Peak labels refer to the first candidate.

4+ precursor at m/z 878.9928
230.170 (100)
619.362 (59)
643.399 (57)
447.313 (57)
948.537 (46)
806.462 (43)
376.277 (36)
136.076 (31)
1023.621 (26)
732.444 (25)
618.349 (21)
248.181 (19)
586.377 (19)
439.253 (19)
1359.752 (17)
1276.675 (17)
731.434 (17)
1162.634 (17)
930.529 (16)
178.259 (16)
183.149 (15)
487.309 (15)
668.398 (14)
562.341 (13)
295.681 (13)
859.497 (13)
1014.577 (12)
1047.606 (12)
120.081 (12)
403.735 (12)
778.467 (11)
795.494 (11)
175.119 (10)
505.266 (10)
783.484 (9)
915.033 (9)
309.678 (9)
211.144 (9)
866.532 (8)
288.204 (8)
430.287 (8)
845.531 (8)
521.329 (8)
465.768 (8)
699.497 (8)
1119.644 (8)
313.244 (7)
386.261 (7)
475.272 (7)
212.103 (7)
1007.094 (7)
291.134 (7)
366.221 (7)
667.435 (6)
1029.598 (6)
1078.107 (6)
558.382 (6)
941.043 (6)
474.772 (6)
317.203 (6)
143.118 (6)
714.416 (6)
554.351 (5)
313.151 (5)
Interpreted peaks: 376.28 -> y(1); 447.31 -> y(2); 562.34 -> y(3); 619.36 -> y(4); 732.44 -> y(5); 845.53 -> y(6); 1359.75 -> y(11); 317.20 -> b(1); 430.29 -> b(2); 487.31 -> b(3); 586.38 -> b(4); 643.40 -> b(5); 806.46 -> b(6); 948.54 -> b(8); 1047.61 -> b(9); 1162.63 -> b(10); 1276.68 -> b(11); 859.50 -> b(7)-18; 930.53 -> b(8)-18; 1029.60 -> b(9)-18; 558.38 -> a(4); 778.47 -> a(6); 183.15 -> int PI-28; 211.14 -> int PI; 212.10 -> int NP; 313.15 -> int PNT; 521.33 -> int YK[TMT6plex]; 668.40 -> int FYK[TMT6plex]; 120.08 -> Imm-F; 136.08 -> Imm-Y; 230.17 -> cleaved tag
ID: [TMT6plex]-SLGVGYAAVDNPIFYK[TMT6plex]PNTAMLLGDAK[TMT6plex] - firm
Molecular formula: C153[13C]12H261N34[15N]3O44S | Calculated monoisotopic mass: 3511.9357 Da | Cleavages seen: 17 of 26 | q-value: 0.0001 | Neutral mass: 3511.942 Da | Order not shown by the fragments: P12-K16, P17-M21

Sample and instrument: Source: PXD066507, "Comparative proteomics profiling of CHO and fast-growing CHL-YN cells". The sample was prepared from Cricetulus griseus. Experimental condition: tmt channels: CHO-K1-IgG cells, CHL-YN-IgG cells, lung tissue (triplicates); fraction: 24. Digestion of the proteins employed trypsin. Instrument: Orbitrap Fusion Lumos; fragmentation: HCD.